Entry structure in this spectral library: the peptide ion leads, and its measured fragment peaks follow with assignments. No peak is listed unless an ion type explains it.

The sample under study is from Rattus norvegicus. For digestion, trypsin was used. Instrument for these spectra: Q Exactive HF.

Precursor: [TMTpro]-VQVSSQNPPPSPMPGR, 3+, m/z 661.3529
157.061=2 int SS-H2O
157.097=2 int PS-CO
167.082=1 int PS-H2O
167.118=3 int PP-CO
175.071=2 int SS
175.119=3 y1
185.092=2 int PS
195.113=3 int PP
198.087=2 int SQ-H2O
200.139=2 int QV-CO
216.098=4 int SQ
228.134=1 int QV
243.109=3 int QN
282.145=2 int PPS
305.215=5 tag ion
312.167=4 y3-NH3
329.194=8 y3
330.141=2 int SQN
376.288=3 a1
379.196=2 int PPPS
404.283=19 b1
504.347=1 a2
510.238=2 int PPSPM
532.342=44 b2
557.286=23 y5
603.415=5 a3
607.290=1 int PPPSPM
626.310=1 y6-H2O
631.410=35 b3
644.319=6 y6
690.448=1 a4
700.432=5 b4-H2O
718.443=24 b4
723.361=1 y7-H2O
724.346=2 y7-NH3
741.372=52 y7
777.479=2 a5
787.464=8 b5-H2O
805.474=10 b5
820.413=1 y8-H2O
821.398=6 y8-NH3
838.424=100 y8
905.538=3 a6
915.523=5 b6-H2O
917.466=1 y9-H2O
918.452=4 y9-NH3
933.533=10 b6
935.477=82 y9
1019.581=3 a7
1030.550=4 b7-NH3
1032.492=3 y10-NH3
1047.576=22 b7
1049.520=10 y10
1144.626=1 b8
Reliability: 0.99

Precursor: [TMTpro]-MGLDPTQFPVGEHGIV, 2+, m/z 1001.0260
110.071=29 imm. H
120.081=5 imm. F
169.133=4 int PV-CO
195.088=9 int HG
197.128=4 int PV
254.150=3 int PVG
267.109=3 int EH
305.214=8 tag ion
306.120=3 int GEH-H2O
308.172=7 int HGI
309.156=3 int PTQ-H2O
324.130=7 int GEH
327.166=4 int PTQ
381.154=6 int GEHG
383.193=7 int GLDP
408.260=4 a1
425.251=18 y4
436.255=13 b1
474.235=2 int PTQF
493.278=6 b2
520.252=8 int PVGEH
577.273=9 int PVGEHG
578.366=4 a3
593.304=3 y6-H2O
606.362=12 b3
611.315=9 y6
721.388=100 b4
789.426=4 y8-H2O
807.436=33 y8
818.438=3 b5
901.477=6 b6-H2O
919.487=12 b6
954.503=10 y9
1019.552=5 a7
1029.536=8 b7-H2O
1047.546=30 b7
1065.534=3 y10-NH3
1166.621=10 a8
1176.602=3 b8-H2O
1194.615=39 b8
1262.652=5 y12-H2O
1280.664=28 y12
1390.737=6 b10
1447.758=2 b11
1565.796=3 y15
1576.801=7 b12
1685.864=4 a13
1695.837=5 b13-H2O
1713.858=14 b13
1742.891=3 a14
1753.859=2 b14-NH3
1770.880=22 b14
1855.969=6 a15
1883.966=7 b15
Reliability: 0.99

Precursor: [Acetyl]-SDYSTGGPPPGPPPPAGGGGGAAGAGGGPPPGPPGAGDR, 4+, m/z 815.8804
136.076=60 imm. Y
155.082=8 int GP
167.118=3 int PP-CO
175.119=8 y1
195.113=4 int PP
212.103=3 int GGP
227.066=10 b2-H2O
251.103=8 int YS
252.135=6 int GPP
269.125=3 int GGGP
309.156=3 int GGPP
347.168=3 y3
349.187=15 int GPPP
380.146=11 a3
406.209=3 int PGPPG
408.141=15 b3
446.240=3 int PPPGP
477.162=11 b4-H2O
495.172=9 b4
543.294=4 int PPPGPP
572.280=10 y6
578.210=5 b5-H2O
635.232=8 b6-H2O
652.308=3 y7-NH3
669.332=23 y7
692.254=2 b7-H2O
710.263=3 b7
726.354=13 y8
823.406=70 y9
920.460=100 y10
1000.493=5 y11-NH3
1017.512=88 y11
1058.440=5 b11
1074.534=16 y12
1131.555=16 y13
1188.576=36 y14
1259.613=6 y15
1316.636=17 y16
1387.672=8 y17
2106.009=8 y27
Reliability: 0.99

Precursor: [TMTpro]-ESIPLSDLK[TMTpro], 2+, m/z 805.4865
305.215=12 tag ion
406.262=3 a1
413.203=2 int PLSD
434.257=14 b1
451.320=28 y1
493.294=3 a2
503.278=3 b2-H2O
521.289=29 b2
564.404=21 y2
606.379=17 a3
616.363=9 b3-H2O
634.374=38 b3
679.432=7 y3
731.426=2 b4
766.466=12 y4
816.518=2 a5
844.510=8 b5
879.548=3 y5
931.543=3 b6
958.590=3 y6-H2O
976.601=67 y6
1046.570=16 b7
1089.685=4 y7
1159.656=5 b8
1176.718=7 y8
1609.969=100 parent
Reliability: 0.99